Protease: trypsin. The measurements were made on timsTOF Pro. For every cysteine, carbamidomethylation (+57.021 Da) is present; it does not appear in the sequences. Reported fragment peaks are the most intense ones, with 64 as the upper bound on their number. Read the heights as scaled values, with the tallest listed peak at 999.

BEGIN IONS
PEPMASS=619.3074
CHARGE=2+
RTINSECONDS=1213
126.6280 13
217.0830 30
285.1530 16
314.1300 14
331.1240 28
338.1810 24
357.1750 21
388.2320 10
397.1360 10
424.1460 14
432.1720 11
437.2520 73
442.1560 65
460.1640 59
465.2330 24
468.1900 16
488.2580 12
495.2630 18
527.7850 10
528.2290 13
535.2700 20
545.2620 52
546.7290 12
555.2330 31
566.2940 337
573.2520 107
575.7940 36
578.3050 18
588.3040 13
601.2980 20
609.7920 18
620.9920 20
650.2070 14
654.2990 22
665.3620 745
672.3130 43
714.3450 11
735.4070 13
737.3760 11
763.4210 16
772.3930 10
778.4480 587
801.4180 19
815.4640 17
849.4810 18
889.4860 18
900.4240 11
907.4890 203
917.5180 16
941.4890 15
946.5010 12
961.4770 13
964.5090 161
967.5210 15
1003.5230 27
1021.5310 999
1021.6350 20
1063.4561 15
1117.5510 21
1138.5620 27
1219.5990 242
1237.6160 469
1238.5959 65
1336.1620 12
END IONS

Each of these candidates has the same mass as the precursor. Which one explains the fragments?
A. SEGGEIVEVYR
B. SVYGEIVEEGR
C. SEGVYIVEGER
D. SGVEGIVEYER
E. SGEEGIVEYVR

A, i.e. SEGGEIVEVYR. Matched b and y ions by option: 15 for A, 1 for B, 4 for C, 1 for D and 9 for E.

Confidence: very strong, 99%
Peaks accounted for: 1021.53 y9 | 665.36 y5 | 778.45 y6 | 566.29 y4 | 907.49 y7 | 964.51 y8 | 573.25 b6 | 437.25 y3 | 442.16 b5-H2O | 460.16 b5 | 672.31 b7 | 575.79 y10²⁺ | 555.23 b6-H2O | 217.08 b2 | 331.12 b4 | 1003.52 y9-H2O | 338.18 y2 | 654.30 b7-H2O | 357.18 internal GGEI | 889.49 y7-H2O | 946.50 y8-H2O | 432.17 a5 | 900.42 b9